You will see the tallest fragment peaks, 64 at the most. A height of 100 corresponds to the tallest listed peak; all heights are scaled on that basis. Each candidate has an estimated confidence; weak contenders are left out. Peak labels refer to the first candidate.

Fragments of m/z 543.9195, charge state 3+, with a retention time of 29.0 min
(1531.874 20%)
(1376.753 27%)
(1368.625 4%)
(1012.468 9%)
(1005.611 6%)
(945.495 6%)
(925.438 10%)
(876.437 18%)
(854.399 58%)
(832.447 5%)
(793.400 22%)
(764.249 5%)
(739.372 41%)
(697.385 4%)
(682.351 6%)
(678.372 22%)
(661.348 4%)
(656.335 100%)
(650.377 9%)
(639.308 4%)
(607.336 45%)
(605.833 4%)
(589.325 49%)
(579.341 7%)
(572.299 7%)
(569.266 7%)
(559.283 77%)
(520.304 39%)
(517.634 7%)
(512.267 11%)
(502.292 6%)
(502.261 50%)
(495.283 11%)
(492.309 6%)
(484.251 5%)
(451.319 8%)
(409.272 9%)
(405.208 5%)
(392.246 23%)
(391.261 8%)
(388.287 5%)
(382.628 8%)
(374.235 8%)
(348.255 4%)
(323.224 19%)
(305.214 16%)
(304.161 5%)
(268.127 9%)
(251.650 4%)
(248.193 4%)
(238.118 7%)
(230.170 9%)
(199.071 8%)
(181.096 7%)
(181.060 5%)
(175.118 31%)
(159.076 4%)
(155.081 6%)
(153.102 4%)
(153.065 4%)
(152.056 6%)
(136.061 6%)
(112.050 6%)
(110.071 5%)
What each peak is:
155.081 int PG
159.076 int SA
175.118 y1
304.161 y2
305.214 cleaved tag
392.246 b1
405.208 y3
484.251 y4-H2O
492.309 a2
502.261 y4
502.292 b2-H2O
520.304 b2
559.283 y5
579.341 a3
589.325 b3-H2O
607.336 b3
639.308 y6-NH3
650.377 a4
656.335 y6
661.348 b4-NH3
678.372 b4
739.372 y7-H3PO4
793.400 b5
854.399 y8-H3PO4
876.437 b6-H3PO4
925.438 y9-H3PO4
1012.468 y10-H3PO4
Shortlist:
1) [TMTpro]-SQSADT[Phospho]PGPTER (almost certain, 99%)
Modifications: a TMTpro tag on the N-terminus and phosphorylation on T6
Elemental formula: C57[13C]7H106N17[15N]2O28P
Monoisotopic mass: 1628.7368 Da
Precursor error: -0.1 ppm
Matched intensity: 70%
Cleavages seen: 11 of 11
Species: Mus musculus

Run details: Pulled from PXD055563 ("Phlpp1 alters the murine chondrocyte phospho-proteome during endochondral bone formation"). The sample analysed here came from Mus musculus. Recorded for this sample: material: chondrocytes; extract: phosphopeptide enriched (Fe-NTA); fraction: 03. The peptides come from proteins digested with trypsin. MS used: Orbitrap Fusion Lumos.